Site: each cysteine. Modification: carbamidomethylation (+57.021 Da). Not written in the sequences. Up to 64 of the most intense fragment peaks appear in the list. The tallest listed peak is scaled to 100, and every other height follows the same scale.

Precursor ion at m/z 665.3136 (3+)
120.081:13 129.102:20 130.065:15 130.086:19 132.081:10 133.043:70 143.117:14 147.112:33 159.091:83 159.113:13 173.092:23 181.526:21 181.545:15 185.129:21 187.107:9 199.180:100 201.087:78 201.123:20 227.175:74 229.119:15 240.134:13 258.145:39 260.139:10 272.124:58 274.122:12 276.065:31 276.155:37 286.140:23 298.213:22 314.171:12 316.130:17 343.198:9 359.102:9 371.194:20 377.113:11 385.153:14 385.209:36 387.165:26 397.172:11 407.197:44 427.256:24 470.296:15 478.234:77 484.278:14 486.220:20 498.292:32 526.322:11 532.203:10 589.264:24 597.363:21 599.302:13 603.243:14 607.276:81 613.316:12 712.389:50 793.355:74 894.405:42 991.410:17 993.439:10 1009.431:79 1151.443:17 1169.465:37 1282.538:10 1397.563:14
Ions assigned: 147.11 [y1], 276.16 [y2], 407.20 [y3], 478.23 [y4], 607.28 [y5], 793.36 [y6], 894.41 [y7], 1009.43 [y8], 1169.47 [y9], 1282.54 [y10], 1397.56 [y11], 227.18 [b2], 298.21 [b3], 427.26 [b4], 498.29 [b5], 597.36 [b6], 712.39 [b7], 129.10 [y1-H2O], 130.09 [y1-NH3], 258.15 [y2-H2O], 589.26 [y5-H2O], 991.41 [y8-H2O], 1151.44 [y9-H2O], 199.18 [a2], 470.30 [a5], 173.09 [AE-CO internal], 185.13 [LA internal], 201.09 [AE internal], 201.12 [DL-CO internal], 229.12 [DL internal], 272.12 [AEA internal], 274.12 [LC internal], 276.07 [CD internal], 286.14 [AVD internal], 314.17 [LAE internal], 316.13 [WE internal], 359.10 [CDT-H2O internal], 371.19 [AEAV internal], 377.11 [CDT internal], 385.21 [LAEA internal], 387.17 [WEA internal], 532.20 [DTWE internal], 133.04 [Imm-C(cam)], 159.09 [Imm-W]
Peptide matches: {"LLAEAVDLCDTWEAMEK": "confident"}
Precursor mass error: +0.9 ppm; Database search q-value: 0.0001; Protein match: 3-alpha-hydroxysteroid dehydrogenase type 1 (Akr1c14, Q91WT7); Location: 137-153; Organism: Mus musculus; Measured neutral mass: 1992.919 Da

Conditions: Sampled organism(s): Mus musculus. The study asks how loss of the microfibril protein MFAP-2 affects the extracellular matrix in fibrotic mouse liver. Livers from Mfap2 knockout mice and wild-type littermates, both given carbon tetrachloride (CCl4) for 8 weeks, were decellularized, and the insoluble matrisome of the scaffolds was compared by label-free proteomics. Sample details: material: liver extracellular matrix scaffold; genotype: wild type (Mfap2+/+ littermate); treatment: carbon tetrachloride (CCl4) injection; time: 8 weeks of CCl4; extract: decellularized insoluble matrix, in-solution digest. Peptides were produced with trypsin as the protease. Data were collected with HCD fragmentation on LTQ Orbitrap Elite.